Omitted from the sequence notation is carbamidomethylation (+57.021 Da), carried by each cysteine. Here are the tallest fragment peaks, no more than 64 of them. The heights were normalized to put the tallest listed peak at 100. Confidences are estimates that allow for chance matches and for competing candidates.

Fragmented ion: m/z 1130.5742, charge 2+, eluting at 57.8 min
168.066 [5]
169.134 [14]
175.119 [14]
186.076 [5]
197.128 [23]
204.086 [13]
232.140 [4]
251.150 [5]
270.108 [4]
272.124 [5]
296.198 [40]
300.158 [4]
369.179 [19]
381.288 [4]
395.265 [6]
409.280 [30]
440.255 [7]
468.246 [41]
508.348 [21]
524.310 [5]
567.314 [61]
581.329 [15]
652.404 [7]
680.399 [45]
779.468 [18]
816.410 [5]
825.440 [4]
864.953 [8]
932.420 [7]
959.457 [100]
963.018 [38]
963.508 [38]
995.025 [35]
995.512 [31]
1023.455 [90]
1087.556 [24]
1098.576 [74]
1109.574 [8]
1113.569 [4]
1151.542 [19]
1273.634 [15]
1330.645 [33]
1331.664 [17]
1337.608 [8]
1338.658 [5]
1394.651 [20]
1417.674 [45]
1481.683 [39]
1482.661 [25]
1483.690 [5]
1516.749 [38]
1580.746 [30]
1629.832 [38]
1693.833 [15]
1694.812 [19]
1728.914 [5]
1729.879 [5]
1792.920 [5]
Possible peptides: {"VGDPVVIVSGWKPGSGSTNTM[Oxidation]R": "99%"}
Modified residues: oxidation on M21 | Elemental formula: C97H158N28O32S | Calculated monoisotopic mass: 2259.1318 Da | Mass error: +0.9 ppm | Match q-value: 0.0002 | Protein match: Pyruvate kinase (DPMN_181123, A0A9D4I507) | Residues: 557-578 | Species: Dreissena polymorpha | Measured neutral mass: 2259.134 Da | Order not fixed by the main ion series: V1-D3, G10-W11, P13-M21
What each peak is:
ion	m/z
y1	175.119
internal GDP	270.108
b3	272.124
internal PVV	296.198
b4	369.179
internal PVVI	409.280
b5	468.246
internal PVVIV	508.348
b6	567.314
a7	652.404
b7	680.399
b8	779.468
y10-CH4SO	959.457
y19-CH4SO²⁺	963.018
y19²⁺	995.025
y10	1023.455
y11-CH4SO	1087.556
precursor-CH4SO²⁺	1098.576
y11	1151.542
y12-CH4SO	1273.634
y13-CH4SO	1330.645
y13	1394.651
y14	1481.683
y15-CH4SO	1516.749
y15	1580.746
y16-CH4SO	1629.832
y16	1693.833
y17-CH4SO	1728.914
y17	1792.920

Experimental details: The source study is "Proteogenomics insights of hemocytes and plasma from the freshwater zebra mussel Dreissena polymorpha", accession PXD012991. The sample derives from Dreissena polymorpha. Digestion protease: trypsin. Instrument used: Q Exactive.